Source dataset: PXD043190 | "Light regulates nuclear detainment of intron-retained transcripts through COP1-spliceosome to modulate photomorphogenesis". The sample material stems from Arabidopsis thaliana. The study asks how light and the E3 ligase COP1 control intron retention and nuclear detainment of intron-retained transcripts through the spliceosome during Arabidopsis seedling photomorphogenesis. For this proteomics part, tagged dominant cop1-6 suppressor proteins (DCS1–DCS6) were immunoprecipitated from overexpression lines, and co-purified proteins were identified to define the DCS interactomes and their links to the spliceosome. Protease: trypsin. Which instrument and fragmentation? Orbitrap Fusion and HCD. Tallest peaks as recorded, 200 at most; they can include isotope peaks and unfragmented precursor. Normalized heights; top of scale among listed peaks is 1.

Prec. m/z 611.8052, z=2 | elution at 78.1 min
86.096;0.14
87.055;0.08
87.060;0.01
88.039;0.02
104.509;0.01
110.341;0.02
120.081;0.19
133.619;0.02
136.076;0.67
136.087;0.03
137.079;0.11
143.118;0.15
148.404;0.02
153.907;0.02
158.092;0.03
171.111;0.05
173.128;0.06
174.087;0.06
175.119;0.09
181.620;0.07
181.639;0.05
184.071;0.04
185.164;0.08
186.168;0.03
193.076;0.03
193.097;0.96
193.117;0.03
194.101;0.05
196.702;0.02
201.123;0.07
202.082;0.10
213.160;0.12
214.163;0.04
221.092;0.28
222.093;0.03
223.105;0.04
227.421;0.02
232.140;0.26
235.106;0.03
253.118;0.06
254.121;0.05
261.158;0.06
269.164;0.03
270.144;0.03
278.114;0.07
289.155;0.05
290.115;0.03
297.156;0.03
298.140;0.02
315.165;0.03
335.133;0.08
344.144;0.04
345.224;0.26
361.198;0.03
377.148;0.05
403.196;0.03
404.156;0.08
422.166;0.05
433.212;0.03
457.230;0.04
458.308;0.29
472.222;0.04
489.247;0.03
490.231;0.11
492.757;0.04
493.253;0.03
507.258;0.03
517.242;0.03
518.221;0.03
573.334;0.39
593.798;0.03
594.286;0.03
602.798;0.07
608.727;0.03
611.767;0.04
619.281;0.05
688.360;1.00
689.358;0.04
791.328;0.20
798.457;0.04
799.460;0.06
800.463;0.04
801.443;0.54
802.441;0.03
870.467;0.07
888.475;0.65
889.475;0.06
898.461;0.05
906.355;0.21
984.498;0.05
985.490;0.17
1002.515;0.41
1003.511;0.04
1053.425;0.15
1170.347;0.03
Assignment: GYNSLDDIIGR
Certainty: very high
Modified residues: none
Formula: C52H83N15O19
Error: -2.5 ppm
Backbone bonds with an ion: 9 of 10
Cleavage: one end was not made by the enzyme
Peaks accounted for:
688.360  y6
193.097  a2
136.076  immonium Y
888.475  y8
801.443  y7
1002.515  y9
573.334  y5
458.308  y4
221.092  b2
345.224  y3
232.140  y2
985.490  y9-NH3
143.118  int(IG-CO)
86.096  immonium L/I
137.079  immonium Y+i
202.082  int(NS)
175.119  y1
404.156  b4-H2O
87.055  immonium N
335.133  b3
278.114  int(YN)
201.123  int(SL)
602.798  precursor-H2O^2
870.467  y8-H2O
174.087  int(NS-CO)
173.128  int(SL-CO)
889.475  y8+i
171.111  int(IG)
194.101  a2+i
422.166  b4
984.498  y9-H2O
344.144  int(LDD)
184.071  int(NS-H2O)
492.757  y9-H2O^2
1003.511  y9+i
457.230  int(LDDI)
689.358  y6+i
802.441  y7+i
518.221  b5-NH3
517.242  b5-H2O
315.165  int(NSL)
297.156  int(NSL-H2O)
222.093  b2+i
158.092  y1-NH3
88.039  immonium D